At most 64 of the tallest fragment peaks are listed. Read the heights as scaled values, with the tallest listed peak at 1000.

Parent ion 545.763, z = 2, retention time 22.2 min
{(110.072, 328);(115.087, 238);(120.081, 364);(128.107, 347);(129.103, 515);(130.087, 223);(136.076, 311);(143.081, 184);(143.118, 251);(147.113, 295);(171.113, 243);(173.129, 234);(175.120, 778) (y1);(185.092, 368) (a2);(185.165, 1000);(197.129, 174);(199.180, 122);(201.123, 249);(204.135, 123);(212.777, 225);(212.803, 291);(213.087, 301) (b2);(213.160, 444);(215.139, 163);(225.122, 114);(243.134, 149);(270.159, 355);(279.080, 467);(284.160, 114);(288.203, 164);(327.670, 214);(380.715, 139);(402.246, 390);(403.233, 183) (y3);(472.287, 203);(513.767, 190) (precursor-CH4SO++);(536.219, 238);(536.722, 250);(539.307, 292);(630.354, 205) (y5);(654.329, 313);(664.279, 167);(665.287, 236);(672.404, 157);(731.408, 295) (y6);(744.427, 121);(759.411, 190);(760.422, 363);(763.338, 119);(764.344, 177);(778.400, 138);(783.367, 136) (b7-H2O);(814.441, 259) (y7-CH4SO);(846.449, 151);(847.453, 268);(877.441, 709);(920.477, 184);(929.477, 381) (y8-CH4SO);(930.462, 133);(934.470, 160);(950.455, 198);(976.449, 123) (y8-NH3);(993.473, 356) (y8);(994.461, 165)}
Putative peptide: PDM(ox)TNLLDR
Match confidence: 99%
PTMs: oxidation on M3; Chemical formula: C44H75N13O17S; Calculated monoisotopic mass: 1089.5125 Da; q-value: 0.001; Protein match: Carboxypeptidase B (cpb1, F1QJN9); Location: 200-208; Species: Danio rerio; Specificity: one end was not made by the enzyme

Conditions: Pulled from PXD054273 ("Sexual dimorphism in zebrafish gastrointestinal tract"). Sampled organism(s): Danio rerio. Sample conditions: material: gastrointestinal tract. The proteins were cleaved with trypsin. The instrument in this experiment was Q Exactive HF; ions were fragmented by HCD.